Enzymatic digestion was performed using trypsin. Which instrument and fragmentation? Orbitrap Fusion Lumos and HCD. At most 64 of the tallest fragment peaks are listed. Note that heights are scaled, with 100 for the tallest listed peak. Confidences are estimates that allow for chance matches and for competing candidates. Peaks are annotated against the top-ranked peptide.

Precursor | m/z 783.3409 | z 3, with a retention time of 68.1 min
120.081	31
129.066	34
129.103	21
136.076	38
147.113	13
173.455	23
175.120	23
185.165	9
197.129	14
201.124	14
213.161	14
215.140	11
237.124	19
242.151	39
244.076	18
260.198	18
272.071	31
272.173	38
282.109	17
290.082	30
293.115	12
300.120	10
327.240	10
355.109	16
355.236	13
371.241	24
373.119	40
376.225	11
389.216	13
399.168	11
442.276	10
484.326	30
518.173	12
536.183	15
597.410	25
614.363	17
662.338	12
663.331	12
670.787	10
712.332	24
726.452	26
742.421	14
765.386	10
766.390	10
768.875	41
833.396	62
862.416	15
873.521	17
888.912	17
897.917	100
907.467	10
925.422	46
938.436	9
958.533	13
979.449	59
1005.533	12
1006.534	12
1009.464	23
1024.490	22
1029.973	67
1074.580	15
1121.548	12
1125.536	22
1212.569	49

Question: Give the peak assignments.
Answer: 897.92 -> y16^2+, 1029.97 -> y18^2+, 833.40 -> y15^2+, 979.45 -> y17^2+, 768.88 -> y14^2+, 373.12 -> b3-H2O, 136.08 -> imm Y, 272.07 -> b2-H2O, 290.08 -> b2, 712.33 -> y13^2+, 129.10 -> y1-H2O, 260.20 -> y2, 888.91 -> y16-H2O^2+, 536.18 -> b4-H2O, 862.42 -> y8, 147.11 -> y1, 293.12 -> int. YE, 662.34 -> y6, 1121.55 -> y10

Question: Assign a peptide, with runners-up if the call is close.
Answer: EC(+57.02)TYEEIC(+57.02)AAMKEASEGELK
Chance of being right: 0.99
Other contenders: -
Probably co-isolated: AGLLSTVC(+57.02)NYVVDR, 2+, precursor 783.90. Ions: 129.07 -> b2, 175.12 -> y1, 242.15 -> b3, 355.24 -> b4, 389.22 -> y3, 765.39 -> y6, 925.42 -> y7, 1024.49 -> y8, 1125.54 -> y9, 1212.57 -> y10